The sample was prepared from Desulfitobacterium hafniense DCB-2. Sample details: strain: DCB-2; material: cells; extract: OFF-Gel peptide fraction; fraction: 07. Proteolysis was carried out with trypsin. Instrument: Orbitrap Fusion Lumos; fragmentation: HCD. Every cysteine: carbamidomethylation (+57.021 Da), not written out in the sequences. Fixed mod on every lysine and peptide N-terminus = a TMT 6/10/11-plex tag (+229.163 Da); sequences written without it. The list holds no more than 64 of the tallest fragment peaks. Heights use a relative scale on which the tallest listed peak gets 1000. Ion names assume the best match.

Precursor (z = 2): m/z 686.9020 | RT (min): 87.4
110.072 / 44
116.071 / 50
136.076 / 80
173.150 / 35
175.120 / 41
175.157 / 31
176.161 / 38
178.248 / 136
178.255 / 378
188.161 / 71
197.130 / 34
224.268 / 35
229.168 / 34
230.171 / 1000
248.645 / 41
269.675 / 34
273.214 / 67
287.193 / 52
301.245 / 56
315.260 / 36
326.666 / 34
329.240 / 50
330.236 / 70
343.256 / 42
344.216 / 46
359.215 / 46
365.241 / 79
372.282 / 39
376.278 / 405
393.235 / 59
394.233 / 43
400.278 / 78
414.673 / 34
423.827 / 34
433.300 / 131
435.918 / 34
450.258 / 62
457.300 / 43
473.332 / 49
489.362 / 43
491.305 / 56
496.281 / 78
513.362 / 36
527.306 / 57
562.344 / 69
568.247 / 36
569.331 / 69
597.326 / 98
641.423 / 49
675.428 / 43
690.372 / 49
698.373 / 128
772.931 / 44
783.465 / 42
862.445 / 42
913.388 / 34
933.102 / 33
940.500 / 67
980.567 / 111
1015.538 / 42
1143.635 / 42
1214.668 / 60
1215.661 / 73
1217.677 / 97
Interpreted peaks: y1 +K (376.278) | y2 +G (433.300) | y3 +E (562.344) | y4 +L (675.428) | y7 +GFT (980.567) | b1 +Y (393.235) | b2 +G (450.258) | b3 +F (597.326) | b4 +T (698.373) | b6 +LE (940.500) | a1 (365.241) | a3 (569.331) | imm. Y (136.076) | intact tag (230.171)
Shortlist:
1. YGFTLEGK (0.99)
Mods: only the fixed ones
Theoretical neutral mass: 1371.7804 Da
Matched intensity: 46%
Backbone bonds with an ion: 7 of 7
Source protein: Sigma54 specific transcriptional regulator, Fis family (Dhaf_3047, B8G009)
Protein's organism: Desulfitobacterium hafniense
Order not shown by the fragments: none